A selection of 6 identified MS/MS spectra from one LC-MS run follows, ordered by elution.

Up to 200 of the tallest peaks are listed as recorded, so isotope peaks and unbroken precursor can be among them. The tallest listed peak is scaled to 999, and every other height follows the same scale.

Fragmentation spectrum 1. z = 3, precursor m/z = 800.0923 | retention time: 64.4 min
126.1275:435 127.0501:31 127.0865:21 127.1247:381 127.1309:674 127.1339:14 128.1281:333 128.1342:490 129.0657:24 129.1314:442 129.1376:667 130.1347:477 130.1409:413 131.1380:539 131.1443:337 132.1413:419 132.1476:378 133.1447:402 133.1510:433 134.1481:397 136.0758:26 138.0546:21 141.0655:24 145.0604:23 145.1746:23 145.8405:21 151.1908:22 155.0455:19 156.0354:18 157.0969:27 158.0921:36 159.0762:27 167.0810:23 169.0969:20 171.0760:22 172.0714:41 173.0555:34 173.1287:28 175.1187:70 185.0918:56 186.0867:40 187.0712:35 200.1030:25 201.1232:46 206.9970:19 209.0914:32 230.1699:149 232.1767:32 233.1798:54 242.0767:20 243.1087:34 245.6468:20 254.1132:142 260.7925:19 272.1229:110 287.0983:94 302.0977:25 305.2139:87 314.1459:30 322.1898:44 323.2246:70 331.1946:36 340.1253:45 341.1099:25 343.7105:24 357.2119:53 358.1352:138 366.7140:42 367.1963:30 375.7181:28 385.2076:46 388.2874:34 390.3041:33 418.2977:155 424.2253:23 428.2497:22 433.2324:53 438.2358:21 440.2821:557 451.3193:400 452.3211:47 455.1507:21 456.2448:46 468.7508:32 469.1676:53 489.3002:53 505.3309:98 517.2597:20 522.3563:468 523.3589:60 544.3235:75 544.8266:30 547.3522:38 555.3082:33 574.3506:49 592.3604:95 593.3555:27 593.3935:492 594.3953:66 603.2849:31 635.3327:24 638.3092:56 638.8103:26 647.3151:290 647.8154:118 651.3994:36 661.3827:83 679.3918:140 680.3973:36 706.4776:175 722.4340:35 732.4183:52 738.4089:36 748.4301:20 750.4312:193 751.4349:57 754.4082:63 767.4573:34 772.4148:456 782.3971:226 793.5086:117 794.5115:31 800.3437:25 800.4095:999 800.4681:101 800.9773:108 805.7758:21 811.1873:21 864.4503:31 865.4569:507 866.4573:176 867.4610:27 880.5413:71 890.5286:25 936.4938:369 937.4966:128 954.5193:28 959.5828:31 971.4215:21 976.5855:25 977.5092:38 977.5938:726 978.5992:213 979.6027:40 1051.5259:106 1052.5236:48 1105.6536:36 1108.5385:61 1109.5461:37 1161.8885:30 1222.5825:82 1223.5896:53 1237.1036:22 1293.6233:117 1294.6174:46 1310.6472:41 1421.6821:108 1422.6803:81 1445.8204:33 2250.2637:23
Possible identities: {"[TMTpro]-LSSSADAN[Deamidated]GNAQPSSLAAK[TMTpro]": "99%"}
Bonds covered: 18 of 18
Precursor neutral mass: 2397.255 Da
Order not shown by the fragments: none
Ion assignments:
126.1275: tag reporter
127.1247: tag reporter
127.1309: tag reporter
127.1339: tag reporter
128.1281: tag reporter
128.1342: tag reporter
129.1314: tag reporter
129.1376: tag reporter
130.1347: tag reporter
130.1409: tag reporter
131.1380: tag reporter
131.1443: tag reporter
132.1413: tag reporter
132.1476: tag reporter
133.1447: tag reporter
133.1510: tag reporter
134.1481: tag reporter
141.0655: internal SA-H2O
145.0604: internal N[Deamidated]G-CO
157.0969: internal PS-CO
158.0921: internal NA-CO
159.0762: internal SA
167.0810: internal PS-H2O
172.0714: internal GN
173.0555: internal N[Deamidated]G
173.1287: internal SL-CO
185.0918: internal PS
186.0867: internal NA
187.0712: internal AD
200.1030: internal AQ
201.1232: internal SL
243.1087: internal GNA
254.1132: internal PSS-H2O
272.1229: internal PSS
287.0983: internal N[Deamidated]GN
302.0977: internal DAN[Deamidated]
305.2139: intact tag
314.1459: internal NAQ
358.1352: internal AN[Deamidated]GN
385.2076: internal PSSL
390.3041: a1+
418.2977: b1+
451.3193: y1+
452.3211: y1+ isotope
456.2448: internal PSSLA
489.3002: y7++
505.3309: b2+
522.3563: y2+
523.3589: y2+ isotope
544.3235: y8-H2O++
544.8266: y8-H2O++ isotope
574.3506: b3-H2O+
592.3604: b3+
593.3935: y3+
594.3953: y3+ isotope
651.3994: a4+
661.3827: b4-H2O+
679.3918: b4+
680.3973: b4+ isotope
706.4776: y4+
722.4340: a5+
732.4183: b5-H2O+
750.4312: b5+
751.4349: b5+ isotope
793.5086: y5+
794.5115: y5+ isotope
865.4569: b6+
866.4573: b6+ isotope
867.4610: b6+ 2nd isotope
880.5413: y6+
936.4938: b7+
937.4966: b7+ isotope
959.5828: y7-H2O+
977.5938: y7+
978.5992: y7+ isotope
979.6027: y7+ 2nd isotope
1051.5259: b8+
1052.5236: b8+ isotope
1105.6536: y8+
1108.5385: b9+
1109.5461: b9+ isotope
1222.5825: b10+
1223.5896: b10+ isotope
1293.6233: b11+
1294.6174: b11+ isotope
1421.6821: b12+
1422.6803: b12+ isotope

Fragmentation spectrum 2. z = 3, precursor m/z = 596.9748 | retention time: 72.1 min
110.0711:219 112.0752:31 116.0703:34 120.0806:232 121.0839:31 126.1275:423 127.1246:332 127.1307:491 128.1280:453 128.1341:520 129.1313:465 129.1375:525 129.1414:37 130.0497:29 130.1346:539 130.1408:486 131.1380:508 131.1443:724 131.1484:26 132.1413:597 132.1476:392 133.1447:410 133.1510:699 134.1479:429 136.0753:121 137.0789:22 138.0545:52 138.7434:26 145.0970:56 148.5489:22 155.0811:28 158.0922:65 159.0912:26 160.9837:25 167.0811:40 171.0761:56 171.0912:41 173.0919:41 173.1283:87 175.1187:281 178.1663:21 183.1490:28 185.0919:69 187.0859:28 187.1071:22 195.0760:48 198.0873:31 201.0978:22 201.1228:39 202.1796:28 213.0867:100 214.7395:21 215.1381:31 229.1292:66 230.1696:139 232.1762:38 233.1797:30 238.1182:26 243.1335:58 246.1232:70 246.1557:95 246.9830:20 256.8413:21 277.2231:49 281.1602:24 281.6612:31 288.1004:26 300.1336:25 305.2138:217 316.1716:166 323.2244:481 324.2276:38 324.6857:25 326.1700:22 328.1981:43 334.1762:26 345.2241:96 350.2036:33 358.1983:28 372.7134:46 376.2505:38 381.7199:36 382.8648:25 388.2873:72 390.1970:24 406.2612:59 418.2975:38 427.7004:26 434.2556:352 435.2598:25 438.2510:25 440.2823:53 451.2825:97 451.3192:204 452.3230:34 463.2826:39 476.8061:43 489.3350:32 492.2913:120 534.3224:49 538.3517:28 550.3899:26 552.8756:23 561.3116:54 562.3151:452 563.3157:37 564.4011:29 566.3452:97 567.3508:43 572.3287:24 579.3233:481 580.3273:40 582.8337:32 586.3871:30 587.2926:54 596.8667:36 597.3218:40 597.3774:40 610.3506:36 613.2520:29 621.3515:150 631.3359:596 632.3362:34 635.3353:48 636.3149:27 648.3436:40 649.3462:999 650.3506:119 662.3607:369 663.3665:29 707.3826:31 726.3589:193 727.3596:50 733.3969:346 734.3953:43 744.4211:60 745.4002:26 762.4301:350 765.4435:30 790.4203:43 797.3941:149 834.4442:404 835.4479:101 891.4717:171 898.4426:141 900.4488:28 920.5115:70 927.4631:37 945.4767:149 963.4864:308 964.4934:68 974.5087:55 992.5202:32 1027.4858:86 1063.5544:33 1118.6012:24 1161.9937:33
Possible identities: {"[TMTpro]-Q[Deamidated]QSLETAM[Oxidation]SFVAR": "98%"}
Bonds covered: 12 of 12
Precursor neutral mass: 1787.903 Da
Order not shown by the fragments: none
Ion assignments:
120.0806: imm F
121.0839: imm F isotope
126.1275: tag reporter
127.1246: tag reporter
127.1307: tag reporter
128.1280: tag reporter
128.1341: tag reporter
129.1313: tag reporter
129.1375: tag reporter
129.1414: tag reporter
130.1346: tag reporter
130.1408: tag reporter
131.1380: tag reporter
131.1443: tag reporter
131.1484: tag reporter
132.1413: tag reporter
132.1476: tag reporter
133.1447: tag reporter
133.1510: tag reporter
134.1479: tag reporter
145.0970: internal TA-CO
155.0811: internal TA-H2O
158.0922: y1-NH3+
173.0919: internal TA
173.1283: internal SL-CO
175.1187: y1+
201.1228: internal SL
215.1381: internal LE-CO
229.1292: y2-NH3+
243.1335: internal LE
246.1557: y2+
281.1602: y5-H2O++
305.2138: intact tag
328.1981: y3-NH3+
334.1762: internal SFV
345.2241: y3+
390.1970: y7-H2O++
406.2612: a1+
434.2556: b1+
435.2598: b1+ isotope
492.2913: y4+
534.3224: a2+
561.3116: y5-H2O+
562.3151: b2+
563.3157: b2+ isotope
579.3233: y5+
580.3273: y5+ isotope
621.3515: a3+
631.3359: b3-H2O+
632.3362: b3-H2O+ isotope
649.3462: b3+
650.3506: b3+ isotope
662.3607: y6-CH4SO+
663.3665: y6-CH4SO+ isotope
726.3589: y6+
727.3596: y6+ isotope
733.3969: y7-CH4SO+
734.3953: y7-CH4SO+ isotope
744.4211: b4-H2O+
745.4002: b4-NH3+
762.4301: b4+
797.3941: y7+
834.4442: y8-CH4SO+
835.4479: y8-CH4SO+ isotope
891.4717: b5+
898.4426: y8+
963.4864: y9-CH4SO+
964.4934: y9-CH4SO+ isotope
974.5087: b6-H2O+
992.5202: b6+
1027.4858: y9+
1063.5544: b7+

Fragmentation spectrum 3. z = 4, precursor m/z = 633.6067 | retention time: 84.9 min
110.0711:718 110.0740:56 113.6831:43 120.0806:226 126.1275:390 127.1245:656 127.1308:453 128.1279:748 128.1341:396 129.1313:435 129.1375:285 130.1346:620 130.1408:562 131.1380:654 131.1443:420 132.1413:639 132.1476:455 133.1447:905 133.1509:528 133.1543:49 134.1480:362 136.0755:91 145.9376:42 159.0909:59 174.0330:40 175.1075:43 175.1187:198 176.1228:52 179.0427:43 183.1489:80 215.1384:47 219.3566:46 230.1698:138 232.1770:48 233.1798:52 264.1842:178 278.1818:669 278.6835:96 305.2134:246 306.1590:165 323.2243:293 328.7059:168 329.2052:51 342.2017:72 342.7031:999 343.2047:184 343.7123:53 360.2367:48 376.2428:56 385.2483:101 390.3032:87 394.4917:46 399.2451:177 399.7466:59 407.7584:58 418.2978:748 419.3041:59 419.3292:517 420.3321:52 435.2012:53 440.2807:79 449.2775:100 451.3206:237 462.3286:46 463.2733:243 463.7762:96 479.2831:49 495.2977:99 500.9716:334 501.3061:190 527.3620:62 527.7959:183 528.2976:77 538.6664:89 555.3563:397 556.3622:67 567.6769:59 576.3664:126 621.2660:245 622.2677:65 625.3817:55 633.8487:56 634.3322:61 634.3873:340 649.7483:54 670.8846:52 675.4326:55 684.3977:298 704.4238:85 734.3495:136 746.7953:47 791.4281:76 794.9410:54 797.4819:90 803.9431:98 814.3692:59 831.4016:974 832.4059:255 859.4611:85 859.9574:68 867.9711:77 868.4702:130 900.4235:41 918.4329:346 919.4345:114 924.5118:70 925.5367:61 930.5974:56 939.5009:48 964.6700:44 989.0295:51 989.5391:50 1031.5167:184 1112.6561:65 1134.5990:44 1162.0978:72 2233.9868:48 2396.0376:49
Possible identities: {"[TMTpro]-LHELQE[Methyl]K[TMTpro]LSPLGEEMR": "90%"}
Bonds covered: 13 of 15
Precursor neutral mass: 2530.398 Da
Order not shown by the fragments: E6-K7, G12-E13
Ion assignments:
110.0711: imm H
126.1275: tag reporter
127.1245: tag reporter
127.1308: tag reporter
128.1279: tag reporter
128.1341: tag reporter
129.1313: tag reporter
129.1375: tag reporter
130.1346: tag reporter
130.1408: tag reporter
131.1380: tag reporter
131.1443: tag reporter
132.1413: tag reporter
132.1476: tag reporter
133.1447: tag reporter
133.1509: tag reporter
133.1543: tag reporter
134.1480: tag reporter
175.1187: y1+
176.1228: y1+ isotope
278.1818: b2++
278.6835: b2++ isotope
305.2134: intact tag
306.1590: y2+
342.7031: b3++
343.2047: b3++ isotope
390.3032: a1+
399.2451: b4++
399.7466: b4++ isotope
418.2978: b1+
419.3041: b1+ isotope
435.2012: y3+
463.2733: b5++
463.7762: b5++ isotope
500.9716: b7+++
501.3061: b7+++ isotope
527.3620: a2+
538.6664: b8+++
555.3563: b2+
556.3622: b2+ isotope
567.6769: b9+++
576.3664: internal E[Methyl]K[TMTpro]
621.2660: y5+
622.2677: y5+ isotope
684.3977: b3+
704.4238: internal QE[Methyl]K[TMTpro]
734.3495: y6+
794.9410: y11-H2O++
797.4819: b4+
803.9431: y11++
814.3692: y7-NH3+
831.4016: y7+
832.4059: y7+ isotope
859.4611: y12-NH3++
859.9574: y12-NH3++ isotope
867.9711: y12++
868.4702: y12++ isotope
900.4235: y8-H2O+
918.4329: y8+
919.4345: y8+ isotope
924.5118: y13++
925.5367: b5+
989.0295: y14++
989.5391: y14++ isotope
1031.5167: y9+

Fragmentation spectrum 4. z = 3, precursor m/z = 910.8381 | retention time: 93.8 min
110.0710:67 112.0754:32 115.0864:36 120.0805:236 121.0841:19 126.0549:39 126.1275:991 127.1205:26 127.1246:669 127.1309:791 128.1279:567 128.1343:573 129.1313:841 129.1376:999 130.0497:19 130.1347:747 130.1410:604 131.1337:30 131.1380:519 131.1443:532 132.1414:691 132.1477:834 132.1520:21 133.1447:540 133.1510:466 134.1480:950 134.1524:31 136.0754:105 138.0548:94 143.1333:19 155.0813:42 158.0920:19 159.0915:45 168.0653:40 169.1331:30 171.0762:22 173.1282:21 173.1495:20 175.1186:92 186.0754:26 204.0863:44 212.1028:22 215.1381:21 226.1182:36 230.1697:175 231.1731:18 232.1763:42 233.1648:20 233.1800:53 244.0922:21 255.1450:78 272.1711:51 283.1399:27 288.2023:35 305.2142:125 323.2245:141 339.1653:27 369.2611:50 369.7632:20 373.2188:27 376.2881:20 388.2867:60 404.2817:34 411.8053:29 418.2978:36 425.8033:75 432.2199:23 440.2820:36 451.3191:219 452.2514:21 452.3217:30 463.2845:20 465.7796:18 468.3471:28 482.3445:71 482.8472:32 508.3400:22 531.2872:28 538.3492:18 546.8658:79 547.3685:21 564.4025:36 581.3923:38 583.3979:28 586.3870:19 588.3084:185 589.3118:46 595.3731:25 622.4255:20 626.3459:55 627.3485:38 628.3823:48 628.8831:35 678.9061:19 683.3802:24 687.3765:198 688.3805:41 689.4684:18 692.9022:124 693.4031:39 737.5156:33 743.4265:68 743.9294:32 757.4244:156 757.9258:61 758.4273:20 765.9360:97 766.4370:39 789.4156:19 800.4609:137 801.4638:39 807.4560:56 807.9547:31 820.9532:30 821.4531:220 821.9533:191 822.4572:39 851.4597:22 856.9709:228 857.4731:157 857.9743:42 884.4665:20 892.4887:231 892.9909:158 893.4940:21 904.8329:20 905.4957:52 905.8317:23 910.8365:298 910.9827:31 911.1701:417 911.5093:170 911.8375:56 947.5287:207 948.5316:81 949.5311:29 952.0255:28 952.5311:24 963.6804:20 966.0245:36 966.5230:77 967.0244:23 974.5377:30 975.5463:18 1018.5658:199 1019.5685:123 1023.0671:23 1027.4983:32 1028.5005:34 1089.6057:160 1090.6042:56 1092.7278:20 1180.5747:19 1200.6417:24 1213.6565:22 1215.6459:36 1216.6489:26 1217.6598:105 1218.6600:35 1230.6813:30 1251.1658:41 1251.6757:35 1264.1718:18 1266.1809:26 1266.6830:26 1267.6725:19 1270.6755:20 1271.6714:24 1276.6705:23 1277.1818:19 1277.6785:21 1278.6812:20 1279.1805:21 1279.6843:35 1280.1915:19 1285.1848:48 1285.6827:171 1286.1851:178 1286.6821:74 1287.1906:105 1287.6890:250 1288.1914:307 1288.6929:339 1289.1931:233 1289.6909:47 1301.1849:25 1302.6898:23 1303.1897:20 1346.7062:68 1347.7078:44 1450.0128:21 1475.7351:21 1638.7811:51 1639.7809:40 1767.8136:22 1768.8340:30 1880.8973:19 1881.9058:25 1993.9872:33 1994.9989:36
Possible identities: {"[TMTpro]-K[TMTpro]LLEM[Dioxidation]EEQAAFLVGSATPR": "90%"}
Bonds covered: 17 of 18
Precursor neutral mass: 2729.492 Da
Order not shown by the fragments: S15-A16
Ion assignments:
120.0805: imm F
121.0841: imm F isotope
126.1275: tag reporter
127.1205: tag reporter
127.1246: tag reporter
127.1309: tag reporter
128.1279: tag reporter
128.1343: tag reporter
129.1313: tag reporter
129.1376: tag reporter
130.1347: tag reporter
130.1410: tag reporter
131.1337: tag reporter
131.1380: tag reporter
131.1443: tag reporter
132.1414: tag reporter
132.1477: tag reporter
132.1520: tag reporter
133.1447: tag reporter
133.1510: tag reporter
134.1480: tag reporter
134.1524: tag reporter
158.0920: y1-NH3+
175.1186: y1+
255.1450: y2-NH3+
272.1711: y2+
305.2142: intact tag
369.2611: b1++
369.7632: b1++ isotope
373.2188: y3+
425.8033: b2++
482.3445: b3++
482.8472: b3++ isotope
531.2872: y5+
538.3492: b4-NH3++
546.8658: b4++
547.3685: b4++ isotope
588.3084: y6+
589.3118: y6+ isotope
628.3823: b5++
628.8831: b5++ isotope
687.3765: y7+
688.3805: y7+ isotope
692.9022: b6++
693.4031: b6++ isotope
737.5156: b1+
757.4244: b7++
757.9258: b7++ isotope
758.4273: b7++ 2nd isotope
800.4609: y8+
801.4638: y8+ isotope
821.4531: b8++
821.9533: b8++ isotope
822.4572: b8++ 2nd isotope
856.9709: b9++
857.4731: b9++ isotope
857.9743: b9++ 2nd isotope
892.4887: b10++
892.9909: b10++ isotope
893.4940: b10++ 2nd isotope
904.8329: precursor-H2O+++
910.8365: precursor+++
911.1701: precursor+++ isotope
911.5093: precursor+++ 2nd isotope
911.8375: precursor+++ 3rd isotope
947.5287: y9+
948.5316: y9+ isotope
949.5311: y9+ 2nd isotope
963.6804: b3+
966.0245: b11++
966.5230: b11++ isotope
967.0244: b11++ 2nd isotope
1018.5658: y10+
1019.5685: y10+ isotope
1089.6057: y11+
1090.6042: y11+ isotope
1092.7278: b4+
1200.6417: y12-NH3+
1217.6598: y12+
1218.6600: y12+ isotope
1346.7062: y13+
1347.7078: y13+ isotope
1475.7351: y14+
1638.7811: y15+
1639.7809: y15+ isotope
1767.8136: y16+
1880.8973: y17+
1881.9058: y17+ isotope
1993.9872: y18+
1994.9989: y18+ isotope

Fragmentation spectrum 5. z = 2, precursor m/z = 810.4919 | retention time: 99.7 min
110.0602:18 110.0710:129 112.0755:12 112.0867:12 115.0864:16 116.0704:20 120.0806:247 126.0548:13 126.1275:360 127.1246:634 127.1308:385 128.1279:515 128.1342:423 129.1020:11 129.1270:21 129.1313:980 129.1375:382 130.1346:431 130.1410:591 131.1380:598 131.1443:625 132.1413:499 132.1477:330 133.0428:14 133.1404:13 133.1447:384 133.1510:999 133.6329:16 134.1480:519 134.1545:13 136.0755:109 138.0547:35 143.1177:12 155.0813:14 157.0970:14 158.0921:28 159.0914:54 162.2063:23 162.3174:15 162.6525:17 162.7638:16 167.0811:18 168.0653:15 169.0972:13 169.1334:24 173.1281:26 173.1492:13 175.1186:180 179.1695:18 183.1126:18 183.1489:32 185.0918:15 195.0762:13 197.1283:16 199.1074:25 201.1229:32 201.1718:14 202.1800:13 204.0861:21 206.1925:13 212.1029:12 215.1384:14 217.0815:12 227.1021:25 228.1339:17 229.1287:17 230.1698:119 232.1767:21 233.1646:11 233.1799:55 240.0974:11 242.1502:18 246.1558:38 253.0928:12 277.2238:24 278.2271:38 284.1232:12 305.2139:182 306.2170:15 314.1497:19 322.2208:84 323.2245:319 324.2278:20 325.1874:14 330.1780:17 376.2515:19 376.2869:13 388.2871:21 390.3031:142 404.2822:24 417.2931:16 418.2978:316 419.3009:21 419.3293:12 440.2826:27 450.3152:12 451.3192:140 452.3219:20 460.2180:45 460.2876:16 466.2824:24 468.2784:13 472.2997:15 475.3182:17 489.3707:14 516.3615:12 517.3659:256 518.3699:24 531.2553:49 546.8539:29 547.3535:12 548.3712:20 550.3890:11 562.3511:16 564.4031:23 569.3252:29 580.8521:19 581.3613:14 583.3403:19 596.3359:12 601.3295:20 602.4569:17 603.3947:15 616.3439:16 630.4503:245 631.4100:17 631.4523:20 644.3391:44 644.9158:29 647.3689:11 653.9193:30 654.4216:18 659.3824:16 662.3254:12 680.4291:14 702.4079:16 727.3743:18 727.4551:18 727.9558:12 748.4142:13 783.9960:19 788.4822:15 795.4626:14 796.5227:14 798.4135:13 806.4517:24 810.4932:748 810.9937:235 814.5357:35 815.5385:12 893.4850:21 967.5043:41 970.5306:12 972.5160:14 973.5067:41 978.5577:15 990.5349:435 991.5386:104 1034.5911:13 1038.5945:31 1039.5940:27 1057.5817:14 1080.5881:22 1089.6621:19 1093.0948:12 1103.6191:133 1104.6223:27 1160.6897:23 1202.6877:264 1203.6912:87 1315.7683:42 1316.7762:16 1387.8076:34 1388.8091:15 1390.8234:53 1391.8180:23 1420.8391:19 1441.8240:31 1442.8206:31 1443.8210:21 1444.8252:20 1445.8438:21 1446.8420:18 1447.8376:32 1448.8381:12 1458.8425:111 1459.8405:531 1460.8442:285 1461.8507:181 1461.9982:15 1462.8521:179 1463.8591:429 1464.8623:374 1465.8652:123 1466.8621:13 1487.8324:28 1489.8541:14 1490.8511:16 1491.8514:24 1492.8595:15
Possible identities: {"[TMTpro]-IVIPSFQALTAR": "99%"}
Bonds covered: 10 of 11
Precursor neutral mass: 1618.969 Da
Order not shown by the fragments: L9-T10
Ion assignments:
112.0867: imm R-NH3
120.0806: imm F
126.1275: tag reporter
127.1246: tag reporter
127.1308: tag reporter
128.1279: tag reporter
128.1342: tag reporter
129.1270: tag reporter
129.1313: tag reporter
129.1375: tag reporter
130.1346: tag reporter
130.1410: tag reporter
131.1380: tag reporter
131.1443: tag reporter
132.1413: tag reporter
132.1477: tag reporter
133.1404: tag reporter
133.1447: tag reporter
133.1510: tag reporter
134.1480: tag reporter
134.1545: tag reporter
158.0921: y1-NH3+
175.1186: y1+
229.1287: y2-NH3+
246.1558: y2+
305.2139: intact tag
306.2170: intact tag isotope
330.1780: y3-NH3+
390.3031: a1+
418.2978: b1+
419.3009: b1+ isotope
460.2180: internal PSFQ
460.2876: y4+
489.3707: a2+
517.3659: b2+
518.3699: b2+ isotope
531.2553: internal PSFQA
602.4569: a3+
630.4503: b3+
631.4523: b3+ isotope
644.3391: internal PSFQAL
659.3824: y6+
796.5227: b5-H2O+
806.4517: y7+
810.4932: precursor++
810.9937: precursor++ isotope
814.5357: b5+
815.5385: b5+ isotope
893.4850: y8+
972.5160: y9-H2O+
973.5067: y9-NH3+
990.5349: y9+
991.5386: y9+ isotope
1089.6621: b7+
1103.6191: y10+
1104.6223: y10+ isotope
1160.6897: b8+
1202.6877: y11+
1203.6912: y11+ isotope

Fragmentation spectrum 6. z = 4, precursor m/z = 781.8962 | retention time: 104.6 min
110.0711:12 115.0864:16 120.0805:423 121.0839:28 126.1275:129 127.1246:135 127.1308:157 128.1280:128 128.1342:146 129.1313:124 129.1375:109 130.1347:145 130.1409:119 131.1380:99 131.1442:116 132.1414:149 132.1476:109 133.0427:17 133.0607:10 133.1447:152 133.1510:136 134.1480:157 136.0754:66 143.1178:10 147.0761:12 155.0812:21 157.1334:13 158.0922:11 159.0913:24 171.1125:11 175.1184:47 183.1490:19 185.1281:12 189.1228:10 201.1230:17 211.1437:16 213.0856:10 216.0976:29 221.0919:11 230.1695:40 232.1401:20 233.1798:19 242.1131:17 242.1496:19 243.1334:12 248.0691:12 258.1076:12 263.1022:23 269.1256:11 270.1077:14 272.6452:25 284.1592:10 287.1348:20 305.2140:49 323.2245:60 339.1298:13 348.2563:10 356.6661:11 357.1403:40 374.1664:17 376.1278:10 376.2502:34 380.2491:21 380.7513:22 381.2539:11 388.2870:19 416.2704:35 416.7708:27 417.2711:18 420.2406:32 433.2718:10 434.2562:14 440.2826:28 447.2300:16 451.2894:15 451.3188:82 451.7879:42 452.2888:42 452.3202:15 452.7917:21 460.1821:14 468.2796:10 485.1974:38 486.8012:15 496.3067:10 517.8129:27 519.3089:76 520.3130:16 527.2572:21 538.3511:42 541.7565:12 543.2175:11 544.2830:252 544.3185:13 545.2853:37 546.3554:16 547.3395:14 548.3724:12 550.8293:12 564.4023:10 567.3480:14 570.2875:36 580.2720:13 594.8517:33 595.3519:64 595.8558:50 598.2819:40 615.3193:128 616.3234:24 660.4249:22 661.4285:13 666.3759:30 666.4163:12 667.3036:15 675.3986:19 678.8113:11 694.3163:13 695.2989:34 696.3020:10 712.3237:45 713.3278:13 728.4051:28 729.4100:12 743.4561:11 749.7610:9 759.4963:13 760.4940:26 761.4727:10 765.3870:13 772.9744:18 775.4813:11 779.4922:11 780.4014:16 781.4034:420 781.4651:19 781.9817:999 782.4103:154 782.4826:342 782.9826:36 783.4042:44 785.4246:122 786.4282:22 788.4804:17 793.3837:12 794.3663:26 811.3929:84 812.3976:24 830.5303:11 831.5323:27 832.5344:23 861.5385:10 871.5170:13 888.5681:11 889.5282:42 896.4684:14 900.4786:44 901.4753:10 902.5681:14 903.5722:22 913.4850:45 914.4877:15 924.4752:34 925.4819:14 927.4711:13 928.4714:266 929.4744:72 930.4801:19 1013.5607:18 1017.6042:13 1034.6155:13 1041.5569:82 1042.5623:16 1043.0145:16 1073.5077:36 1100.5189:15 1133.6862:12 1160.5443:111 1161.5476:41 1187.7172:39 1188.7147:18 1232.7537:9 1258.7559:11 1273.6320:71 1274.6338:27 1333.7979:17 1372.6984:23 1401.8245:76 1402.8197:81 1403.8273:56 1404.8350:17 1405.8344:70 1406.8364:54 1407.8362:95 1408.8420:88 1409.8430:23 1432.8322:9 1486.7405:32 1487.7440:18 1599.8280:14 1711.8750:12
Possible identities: {"[TMTpro]-DVFDFIPGSDQLNVISC[Carbamidomethyl]QGLAPSQGR": "99%"}
Bonds covered: 19 of 25
Precursor neutral mass: 3123.556 Da
Order not shown by the fragments: D4-F5, P7-Q11, S23-Q24
Ion assignments:
120.0805: imm F
121.0839: imm F isotope
126.1275: tag reporter
127.1246: tag reporter
127.1308: tag reporter
128.1280: tag reporter
128.1342: tag reporter
129.1313: tag reporter
129.1375: tag reporter
130.1347: tag reporter
130.1409: tag reporter
131.1380: tag reporter
131.1442: tag reporter
132.1414: tag reporter
132.1476: tag reporter
133.0427: imm C(cam)
133.1447: tag reporter
133.1510: tag reporter
134.1480: tag reporter
143.1178: internal GL-CO
155.0812: internal PG
157.1334: internal LA-CO
158.0922: y1-NH3+
171.1125: internal GL
175.1184: y1+
183.1490: internal IP-CO
185.1281: internal LA
201.1230: internal IS
211.1437: internal IP
216.0976: internal SQ
232.1401: y2+
242.1131: internal PGS
242.1496: internal QL
248.0691: internal SC[Carbamidomethyl]
263.1022: internal FD
272.6452: y5++
305.2140: intact tag
357.1403: internal PGSD
376.1278: internal SC[Carbamidomethyl]Q
420.2406: b1+
440.2826: internal LNVI
447.2300: y4+
485.1974: internal PGSDQ
519.3089: b2+
520.3130: b2+ isotope
527.2572: y5-NH3+
544.2830: y5+
545.2853: y5+ isotope
598.2819: internal PGSDQL
615.3193: y6+
616.3234: y6+ isotope
666.3759: b3+
728.4051: y7+
729.4100: y7+ isotope
785.4246: y8+
786.4282: y8+ isotope
900.4786: a5+
901.4753: a5+ isotope
913.4850: y9+
914.4877: y9+ isotope
928.4714: b5+
929.4744: b5+ isotope
930.4801: b5+ 2nd isotope
1013.5607: a6+
1041.5569: b6+
1042.5623: b6+ isotope
1073.5077: y10+
1160.5443: y11+
1161.5476: y11+ isotope
1273.6320: y12+
1274.6338: y12+ isotope
1372.6984: y13+
1486.7405: y14+
1487.7440: y14+ isotope
1599.8280: y15+

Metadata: Sample species: Homo sapiens. Cleaved with trypsin. These are HCD spectra acquired on Orbitrap Exploris 480.